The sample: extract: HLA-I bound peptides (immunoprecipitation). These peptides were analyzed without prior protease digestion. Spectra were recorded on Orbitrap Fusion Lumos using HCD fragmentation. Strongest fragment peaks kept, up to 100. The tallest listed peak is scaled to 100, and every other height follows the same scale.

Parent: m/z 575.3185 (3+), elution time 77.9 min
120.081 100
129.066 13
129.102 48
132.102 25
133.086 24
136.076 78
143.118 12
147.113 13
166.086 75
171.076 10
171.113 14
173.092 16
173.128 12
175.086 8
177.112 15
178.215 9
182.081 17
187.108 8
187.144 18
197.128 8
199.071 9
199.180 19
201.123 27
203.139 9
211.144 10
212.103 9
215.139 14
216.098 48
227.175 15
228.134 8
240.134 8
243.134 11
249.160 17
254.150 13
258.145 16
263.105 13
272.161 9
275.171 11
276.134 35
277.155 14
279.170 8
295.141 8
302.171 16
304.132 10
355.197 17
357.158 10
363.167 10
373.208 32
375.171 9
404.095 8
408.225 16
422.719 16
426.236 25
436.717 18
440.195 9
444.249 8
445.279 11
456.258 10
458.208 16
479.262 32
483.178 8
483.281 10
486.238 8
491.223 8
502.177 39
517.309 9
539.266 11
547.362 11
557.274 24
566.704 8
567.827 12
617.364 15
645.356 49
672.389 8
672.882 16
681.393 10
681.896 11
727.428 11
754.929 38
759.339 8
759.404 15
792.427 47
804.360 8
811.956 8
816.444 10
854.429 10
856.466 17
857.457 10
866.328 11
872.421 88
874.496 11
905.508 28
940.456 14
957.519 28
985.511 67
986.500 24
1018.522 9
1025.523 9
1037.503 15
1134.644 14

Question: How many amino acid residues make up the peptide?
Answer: 15 residues in total.

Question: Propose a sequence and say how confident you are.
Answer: TNFQVTKLFAEAVQK - 99%

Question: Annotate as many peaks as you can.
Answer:
  120.081 imm F
  129.102 y1-H2O
  147.113 y1
  199.071 b2-NH3
  216.098 b2
  258.145 y2-NH3
  275.171 y2
  363.167 b3
  444.249 y8-H2O^2+
  445.279 y4
  491.223 b4
  517.309 y9^2+
  567.827 y10^2+
  617.364 y11^2+
  645.356 y6
  672.389 y12-H2O^2+
  672.882 y12-NH3^2+
  681.393 y12^2+
  681.896 y12^2+ isotope
  754.929 y13^2+
  792.427 y7
  811.956 y14^2+
  905.508 y8
  1134.644 y10

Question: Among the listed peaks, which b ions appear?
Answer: b2, b3 and b4.

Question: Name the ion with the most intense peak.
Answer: For m/z 120.081, the assignment is imm F: the immonium ion of phenylalanine.

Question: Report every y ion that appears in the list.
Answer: y1, y2, y4, y6, y7, y8, y9, y10, y11, y12, y13 and y14.

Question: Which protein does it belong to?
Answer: Carbamoyl-phosphate synthase [ammonia], mitochondrial (CPS1, P31327), residues 1465 to 1479.